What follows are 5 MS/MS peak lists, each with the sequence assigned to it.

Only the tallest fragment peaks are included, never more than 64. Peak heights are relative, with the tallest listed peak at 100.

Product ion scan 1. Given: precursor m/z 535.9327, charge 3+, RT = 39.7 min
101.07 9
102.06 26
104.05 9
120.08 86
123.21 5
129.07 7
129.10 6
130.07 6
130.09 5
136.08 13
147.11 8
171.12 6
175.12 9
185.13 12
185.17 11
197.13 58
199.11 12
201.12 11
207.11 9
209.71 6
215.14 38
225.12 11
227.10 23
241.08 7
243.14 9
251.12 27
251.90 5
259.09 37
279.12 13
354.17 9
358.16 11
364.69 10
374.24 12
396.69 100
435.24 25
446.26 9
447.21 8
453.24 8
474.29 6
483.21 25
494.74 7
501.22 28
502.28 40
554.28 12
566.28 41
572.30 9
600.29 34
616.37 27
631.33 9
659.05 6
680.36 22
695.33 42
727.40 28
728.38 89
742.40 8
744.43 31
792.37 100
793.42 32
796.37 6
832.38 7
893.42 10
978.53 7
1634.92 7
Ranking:
1. EIEEVLTPEMLM[Oxidation]R, high, 99%
Monoisotopic mass: 1604.7790 Da | Protein match: Kallistatin (SERPINA4, P29622) | Species: Homo sapiens | Measured neutral mass: 1604.776 Da | Residues the ladder does not order: E1-I2, L11-M12
Marked peaks: 175.12 -> y1, 435.24 -> y3, 566.28 -> y4, 695.33 -> y5, 792.37 -> y6, 396.69 -> y6++, 893.42 -> y7, 447.21 -> y7++, 243.14 -> b2, 501.22 -> b4, 600.29 -> b5, 502.28 -> y4-CH4SO, 631.33 -> y5-CH4SO, 728.38 -> y6-CH4SO, 364.69 -> y6-CH4SO++, 494.74 -> y8-H2O++, 225.12 -> b2-H2O, 354.17 -> b3-H2O, 483.21 -> b4-H2O, 102.06 -> a1, 215.14 -> a2, 572.30 -> a5, 199.11 -> int(TP), 227.10 -> int(PE), 241.08 -> int(EE-H2O), 259.09 -> int(EE), 358.16 -> int(EEV), 104.05 -> imm M

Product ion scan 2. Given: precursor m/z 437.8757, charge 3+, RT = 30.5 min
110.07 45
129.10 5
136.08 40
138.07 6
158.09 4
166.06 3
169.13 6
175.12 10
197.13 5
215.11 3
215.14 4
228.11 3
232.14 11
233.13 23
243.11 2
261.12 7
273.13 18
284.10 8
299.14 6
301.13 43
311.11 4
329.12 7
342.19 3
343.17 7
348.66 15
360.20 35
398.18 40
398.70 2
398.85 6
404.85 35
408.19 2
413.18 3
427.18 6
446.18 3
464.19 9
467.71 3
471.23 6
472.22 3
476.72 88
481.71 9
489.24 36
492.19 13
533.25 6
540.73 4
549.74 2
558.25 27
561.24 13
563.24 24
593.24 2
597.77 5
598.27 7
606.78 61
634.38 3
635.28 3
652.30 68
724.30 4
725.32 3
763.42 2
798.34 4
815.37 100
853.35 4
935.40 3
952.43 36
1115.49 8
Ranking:
1. VPYHYYEQGR, high, 99%
Monoisotopic mass: 1310.6044 Da | Protein match: Alpha-N-acetylgalactosaminide alpha-2,6-sialyltransferase 3 (ST6GALNAC3, Q8NDV1) | Species: Homo sapiens | Measured neutral mass: 1310.605 Da | Residues the ladder does not order: Y3-H4
Marked peaks: 175.12 -> y1, 232.14 -> y2, 489.24 -> y4, 652.30 -> y5, 815.37 -> y6, 408.19 -> y6++, 1115.49 -> y8, 558.25 -> y8++, 606.78 -> y9++, 404.85 -> y9+++, 197.13 -> b2, 952.43 -> b7, 476.72 -> b7++, 158.09 -> y1-NH3, 215.11 -> y2-NH3, 342.19 -> y3-H2O, 343.17 -> y3-NH3, 471.23 -> y4-H2O, 635.28 -> y5-NH3, 798.34 -> y6-NH3, 935.40 -> y7-NH3, 549.74 -> y8-NH3++, 597.77 -> y9-H2O++, 598.27 -> y9-NH3++, 467.71 -> b7-H2O++, 169.13 -> a2, 233.13 -> int(PY-CO), 261.12 -> int(PY), 273.13 -> int(YH-CO), 301.13 -> int(YH), 398.18 -> int(PYH), 464.19 -> int(YHY), 561.24 -> int(PYHY), 593.24 -> int(HYYE), 853.35 -> int(PYHYYE), 110.07 -> imm H, 136.08 -> imm Y

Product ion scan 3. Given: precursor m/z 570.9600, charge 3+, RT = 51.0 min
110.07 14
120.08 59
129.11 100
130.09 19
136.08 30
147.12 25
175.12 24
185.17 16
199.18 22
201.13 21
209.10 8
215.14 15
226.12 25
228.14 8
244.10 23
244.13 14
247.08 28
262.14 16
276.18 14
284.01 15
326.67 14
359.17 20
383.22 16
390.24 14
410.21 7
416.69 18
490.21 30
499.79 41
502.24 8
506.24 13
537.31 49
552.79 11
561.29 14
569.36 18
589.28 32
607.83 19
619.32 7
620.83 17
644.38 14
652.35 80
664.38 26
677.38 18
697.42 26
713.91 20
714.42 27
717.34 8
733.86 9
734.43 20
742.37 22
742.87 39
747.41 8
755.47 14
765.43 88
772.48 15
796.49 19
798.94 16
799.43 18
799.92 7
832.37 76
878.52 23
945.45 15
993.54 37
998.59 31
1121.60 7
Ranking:
1. DKDMVQDLLDFKDK at M+1, fairly high, 90%
Monoisotopic mass: 1708.8342 Da | Measured neutral mass: 1709.858 Da (M+1 peak) | Residues the ladder does not order: D1-K2
Marked peaks: 147.12 -> y1, 262.14 -> y2, 390.24 -> y3, 537.31 -> y4, 652.35 -> y5, 326.67 -> y5++, 765.43 -> y6, 383.22 -> y6++, 878.52 -> y7, 993.54 -> y8, 1121.60 -> y9, 244.13 -> b2, 359.17 -> b3, 490.21 -> b4, 589.28 -> b5, 717.34 -> b6, 832.37 -> b7, 416.69 -> b7++, 945.45 -> b8, 129.11 -> y1-H2O, 130.09 -> y1-NH3, 747.41 -> y6-H2O, 552.79 -> y9-NH3++, 226.12 -> b2-H2O, 506.24 -> int(DFKD), 120.08 -> imm F

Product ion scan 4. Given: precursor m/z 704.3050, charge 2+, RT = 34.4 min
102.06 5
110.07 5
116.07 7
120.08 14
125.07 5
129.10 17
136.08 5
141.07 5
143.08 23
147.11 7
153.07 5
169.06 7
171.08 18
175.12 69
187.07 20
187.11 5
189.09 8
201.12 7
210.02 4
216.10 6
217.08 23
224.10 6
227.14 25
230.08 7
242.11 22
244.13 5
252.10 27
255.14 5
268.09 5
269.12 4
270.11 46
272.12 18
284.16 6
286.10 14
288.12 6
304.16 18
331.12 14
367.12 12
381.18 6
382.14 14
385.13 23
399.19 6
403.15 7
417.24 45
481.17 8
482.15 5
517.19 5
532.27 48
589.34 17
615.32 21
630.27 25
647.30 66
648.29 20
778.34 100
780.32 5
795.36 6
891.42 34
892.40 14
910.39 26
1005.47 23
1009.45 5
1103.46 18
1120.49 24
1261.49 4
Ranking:
1. [Acetyl]-GSTDNLMDDIER, high, 99%
Monoisotopic mass: 1406.5984 Da | Protein match: T-complex protein 1 subunit theta (CCT8, P50990) | Species: Homo sapiens | Measured neutral mass: 1406.595 Da | Residues the ladder does not order: G1-S2
Marked peaks: 175.12 -> y1, 304.16 -> y2, 417.24 -> y3, 532.27 -> y4, 647.30 -> y5, 778.34 -> y6, 891.42 -> y7, 1005.47 -> y8, 1120.49 -> y9, 187.07 -> b2, 288.12 -> b3, 403.15 -> b4, 517.19 -> b5, 630.27 -> b6, 1103.46 -> y9-NH3, 169.06 -> b2-H2O, 270.11 -> b3-H2O, 385.13 -> b4-H2O, 171.08 -> int(ST-H2O), 189.09 -> int(ST), 217.08 -> int(TD), 230.08 -> int(DN), 331.12 -> int(TDN), 102.06 -> imm E

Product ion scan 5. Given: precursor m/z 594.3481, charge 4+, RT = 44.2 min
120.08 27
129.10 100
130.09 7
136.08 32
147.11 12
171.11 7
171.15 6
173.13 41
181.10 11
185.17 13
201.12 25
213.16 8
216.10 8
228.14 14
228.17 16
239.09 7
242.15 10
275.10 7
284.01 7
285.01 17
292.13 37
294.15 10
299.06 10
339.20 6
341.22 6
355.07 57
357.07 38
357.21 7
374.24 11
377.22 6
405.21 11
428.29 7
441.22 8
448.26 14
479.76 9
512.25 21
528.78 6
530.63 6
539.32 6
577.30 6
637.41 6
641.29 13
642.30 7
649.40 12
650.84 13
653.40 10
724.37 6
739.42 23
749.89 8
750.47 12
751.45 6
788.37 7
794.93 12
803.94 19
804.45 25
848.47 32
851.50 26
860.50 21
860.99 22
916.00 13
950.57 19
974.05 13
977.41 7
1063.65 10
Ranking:
1. VKTVVQLEGDNKLVTTFKNIK, high, 99%
Monoisotopic mass: 2373.3631 Da | Protein match: Fatty acid-binding protein, liver (FABP1, P07148) | Species: Homo sapiens | Measured neutral mass: 2373.363 Da | Residues the ladder does not order: V1-K2, T3-V4, V5-Q6, G9-D10, N11-K12, F17-K18, N19-I20
Marked peaks: 147.11 -> y1, 374.24 -> y3, 649.40 -> y5, 750.47 -> y6, 851.50 -> y7, 950.57 -> y8, 1063.65 -> y9, 653.40 -> y11++, 739.42 -> y13++, 803.94 -> y14++, 860.50 -> y15++, 974.05 -> y17++, 228.17 -> b2, 428.29 -> b4, 129.10 -> y1-H2O, 130.09 -> y1-NH3, 357.21 -> y3-NH3, 794.93 -> y14-H2O++, 916.00 -> y16-NH3++, 637.41 -> b6-H2O, 804.45 -> b15-NH3++, 341.22 -> int(VQL), 377.22 -> int(TFK), 120.08 -> imm F

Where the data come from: The sample comes from Homo sapiens. The proteins had been digested by trypsin. Precursor fragmentation: HCD.